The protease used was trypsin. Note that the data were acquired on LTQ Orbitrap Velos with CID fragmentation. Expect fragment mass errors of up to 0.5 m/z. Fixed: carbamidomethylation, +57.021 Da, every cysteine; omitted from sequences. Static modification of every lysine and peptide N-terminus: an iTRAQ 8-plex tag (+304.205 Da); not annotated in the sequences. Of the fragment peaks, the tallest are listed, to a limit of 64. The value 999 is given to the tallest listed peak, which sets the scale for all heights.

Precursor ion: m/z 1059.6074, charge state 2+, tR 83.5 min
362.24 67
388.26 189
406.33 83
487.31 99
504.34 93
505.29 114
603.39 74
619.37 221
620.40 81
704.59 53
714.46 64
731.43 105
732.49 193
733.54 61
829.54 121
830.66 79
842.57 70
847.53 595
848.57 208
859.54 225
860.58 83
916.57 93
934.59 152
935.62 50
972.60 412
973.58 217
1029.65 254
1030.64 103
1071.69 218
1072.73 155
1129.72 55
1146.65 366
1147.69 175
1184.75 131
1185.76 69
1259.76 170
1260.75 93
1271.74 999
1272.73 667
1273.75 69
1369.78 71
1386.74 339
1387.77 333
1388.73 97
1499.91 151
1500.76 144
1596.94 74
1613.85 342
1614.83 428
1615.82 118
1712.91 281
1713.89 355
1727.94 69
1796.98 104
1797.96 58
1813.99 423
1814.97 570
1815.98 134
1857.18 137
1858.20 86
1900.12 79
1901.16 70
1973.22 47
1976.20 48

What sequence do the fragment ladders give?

Precursor m/z 1059.6074 at 2+ works out to 2117.200 Da neutral mass.

The y ladder begins at 19.018 (water plus a proton) and is read from the C-terminus:
y ion 504.34: +485.32 = residues left unassigned
y ion 603.39: +99.05 = V
y ion 731.43: +128.04 = Q
y ion 859.54: +128.11 = Q
y ion 972.60: +113.06 = L/I
y ion 1071.69: +99.09 = V
y ion 1184.75: +113.06 = L/I
y ion 1271.74: +86.99 = S
y ion 1386.74: +115.00 = D
y ion 1499.91: +113.17 = L/I
y ion 1613.85: +113.94 = N
y ion 1712.91: +99.06 = V
The gap from the last y ion to the whole peptide (MH+) is 405.30, which corresponds to T with the terminal +304.21

The b ladder begins at 1.007 (a proton) and is read from the N-terminus:
b1 406.33: +405.32 = T with the terminal +304.21
b2 505.29: +98.96 = V
b3 619.37: +114.08 = N
b4 732.49: +113.12 = L/I
b5 847.53: +115.04 = D
b6 934.59: +87.06 = S
b8 1146.65: +212.06 = a gap that may be D + P, or L/I + V (this step gives no order)
b9 1259.76: +113.11 = L/I
b ion 1614.83: +355.07 = residues left unassigned
b ion 1727.94: +113.11 = L/I
b ion 1857.18: +129.24 = E
The gap from the last b ion to the whole peptide (MH+, less water) is 243.02, which corresponds to a gap that may be D + Q, or E + N, or G + W, or R + S (this step gives no order)

Combined: TVNLDSLVLQQVLE[243.02 Da]. These steps give only the mass of each gap. L stands for leucine or isoleucine, which have the same mass.

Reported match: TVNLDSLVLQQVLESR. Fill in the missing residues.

SR weighs 243.133, for the gap of 243.02.
The whole peptide comes to 2117.200 Da, against 2117.200 measured.

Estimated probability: 99%
Annotation:
406.33: b1
487.31: b2-H2O or y4-NH3
504.34: y4
505.29: b2
603.39: y5
619.37: b3
620.40: b3 13C
704.59: a4
731.43: y6
732.49: b4
733.54: b4 13C
829.54: b5-H2O
830.66: b5-H2O 13C
842.57: y7-NH3
847.53: b5
848.57: b5 13C
859.54: y7
860.58: y7 13C
916.57: b6-H2O
934.59: b6
935.62: b6 13C
972.60: y8
973.58: y8 13C
1029.65: b7-H2O
1071.69: y9
1072.73: y9 13C
1129.72: b8-NH3
1146.65: b8
1147.69: b8 13C
1184.75: y10
1185.76: y10 13C
1259.76: b9
1260.75: b9 13C
1271.74: y11
1272.73: y11 13C
1386.74: y12
1499.91: y13
1500.76: y13 13C
1613.85: y14
1614.83: b12
1615.82: b12 13C
1712.91: y15
1713.89: y15 13C
1727.94: b13
1857.18: b14
1858.20: b14 13C